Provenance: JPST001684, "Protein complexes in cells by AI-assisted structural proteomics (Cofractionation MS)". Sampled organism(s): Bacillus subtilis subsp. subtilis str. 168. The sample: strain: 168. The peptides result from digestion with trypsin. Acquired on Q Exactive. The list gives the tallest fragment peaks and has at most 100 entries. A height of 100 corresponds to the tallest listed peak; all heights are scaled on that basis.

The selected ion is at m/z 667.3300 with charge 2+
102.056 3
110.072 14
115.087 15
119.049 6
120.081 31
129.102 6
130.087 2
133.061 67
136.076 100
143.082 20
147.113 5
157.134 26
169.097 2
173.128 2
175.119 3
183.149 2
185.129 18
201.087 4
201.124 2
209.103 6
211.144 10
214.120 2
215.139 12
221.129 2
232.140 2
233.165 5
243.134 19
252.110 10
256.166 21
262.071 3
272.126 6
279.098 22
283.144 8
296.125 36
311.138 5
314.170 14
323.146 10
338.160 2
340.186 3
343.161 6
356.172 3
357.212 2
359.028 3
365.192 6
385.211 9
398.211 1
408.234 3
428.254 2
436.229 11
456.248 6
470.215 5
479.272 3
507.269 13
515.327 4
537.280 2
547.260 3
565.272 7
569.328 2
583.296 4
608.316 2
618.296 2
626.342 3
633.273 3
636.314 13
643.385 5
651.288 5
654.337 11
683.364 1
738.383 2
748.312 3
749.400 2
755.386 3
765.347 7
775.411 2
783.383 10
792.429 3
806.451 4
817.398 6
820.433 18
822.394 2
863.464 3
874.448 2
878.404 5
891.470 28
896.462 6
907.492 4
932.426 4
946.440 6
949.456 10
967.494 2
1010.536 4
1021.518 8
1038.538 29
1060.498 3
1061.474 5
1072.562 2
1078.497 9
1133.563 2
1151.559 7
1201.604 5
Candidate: AAIEALNHAFYN
Est. probability: 0.99
Modified residues: none
Calculated mass: 1332.6463 Da
Share of listed intensity explained: 73%
Cleavages seen: 10 of 11
Observed mass: 1332.645 Da
Order not shown by the fragments: none
Peaks accounted for:
* 133.061 = y1
* 296.125 = y2
* 651.288 = y5
* 949.456 = y8
* 1078.497 = y9
* 143.082 = b2
* 256.166 = b3
* 385.211 = b4
* 456.248 = b5
* 569.328 = b6
* 820.433 = b8
* 891.470 = b9
* 1038.538 = b10
* 1201.604 = b11
* 279.098 = y2-NH3
* 748.312 = y6-NH3
* 932.426 = y8-NH3
* 1061.474 = y9-NH3
* 874.448 = b9-NH3
* 1021.518 = b10-NH3
* 115.087 = a2
* 357.212 = a4
* 428.254 = a5
* 157.134 = internal AI-CO
* 185.129 = internal AI
* 201.087 = internal EA
* 209.103 = internal HA
* 215.139 = internal IE-CO
* 243.134 = internal IE
* 252.110 = internal NH
* 283.144 = internal FY-CO
* 311.138 = internal FY
* 314.170 = internal AIE
* 323.146 = internal NHA
* 356.172 = internal HAF
* 365.192 = internal LNH
* 436.229 = internal ALNH
* 470.215 = internal NHAF
* 102.056 = Imm-E
* 110.072 = Imm-H
* 120.081 = Imm-F
* 136.076 = Imm-Y